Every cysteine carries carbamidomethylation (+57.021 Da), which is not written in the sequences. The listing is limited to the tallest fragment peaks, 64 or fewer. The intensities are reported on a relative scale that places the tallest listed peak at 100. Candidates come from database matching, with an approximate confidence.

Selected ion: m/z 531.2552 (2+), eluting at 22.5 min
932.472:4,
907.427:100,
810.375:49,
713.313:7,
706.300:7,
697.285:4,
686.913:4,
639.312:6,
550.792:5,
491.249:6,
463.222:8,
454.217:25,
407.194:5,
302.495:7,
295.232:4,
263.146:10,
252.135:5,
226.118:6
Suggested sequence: GPPPSYGGSSR
Reliability: good, 90%
Modified residues: none | Elemental formula: C45H68N14O16 | Calculated monoisotopic mass: 1060.4938 Da | Mass error: +2.0 ppm | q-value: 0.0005
Fragment matches:
907.427  y9
810.375  y8
454.217  y9++
463.222  y5
252.135  b3

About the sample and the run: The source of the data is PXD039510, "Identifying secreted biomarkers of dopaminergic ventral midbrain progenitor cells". Organism of origin: Homo sapiens. Conditions of this sample: method: label-free LC-MS/MS, Q Exactive HF-X. Digestion enzyme: trypsin. Fragmentation used: HCD.